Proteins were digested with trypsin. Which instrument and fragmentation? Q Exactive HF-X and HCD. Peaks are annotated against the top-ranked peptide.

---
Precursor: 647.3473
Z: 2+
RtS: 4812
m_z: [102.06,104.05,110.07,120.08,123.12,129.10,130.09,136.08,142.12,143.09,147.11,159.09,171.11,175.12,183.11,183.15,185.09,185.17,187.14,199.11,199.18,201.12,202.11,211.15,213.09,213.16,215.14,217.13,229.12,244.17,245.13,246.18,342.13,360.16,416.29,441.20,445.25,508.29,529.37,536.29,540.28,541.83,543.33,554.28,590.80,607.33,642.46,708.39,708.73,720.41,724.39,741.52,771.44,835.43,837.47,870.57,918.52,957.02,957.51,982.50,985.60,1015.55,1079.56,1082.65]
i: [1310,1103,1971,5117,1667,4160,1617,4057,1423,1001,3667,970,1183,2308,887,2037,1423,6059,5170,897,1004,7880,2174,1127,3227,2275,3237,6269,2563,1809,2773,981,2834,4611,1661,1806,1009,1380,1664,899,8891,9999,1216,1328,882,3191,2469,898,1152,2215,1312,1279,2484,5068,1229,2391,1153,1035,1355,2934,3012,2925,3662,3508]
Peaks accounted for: 175.12 y1 +R, 536.29 y4 +M[Oxidation]LT, 607.33 y5 +A, 720.41 y6 +I, 835.43 y7 +D, 982.50 y8 +F, 1079.56 y9 +P, 540.28 y9(2+), 590.80 y10(2+) +T, 215.14 b2 +IT, 543.33 y5-CH4SO, 771.44 y7-CH4SO, 1015.55 y9-CH4SO, 187.14 a2, 360.16 internal PFD, 445.25 internal IAM[Oxidation]L, 104.05 immonium M, 120.08 immonium F
Match: ITPFDIAM[Oxidation]LTR
Assignment confidence: 0.99
Chemical formula: C58H96N14O17S
Monoisotopic mass: 1292.6799 Da
Precursor error: +0.1 ppm
Share of listed intensity explained: 35%
Measured neutral mass: 1292.680 Da
Another precursor seems to contribute: LVPDEVIIGIVK (2+), giving 147.11 y1, 213.16 b2, 246.18 y2, 416.29 y4, 529.37 y5, 554.28 b5, 642.46 y6, 741.52 y7, 870.57 y8, 985.60 y9, 1082.65 y10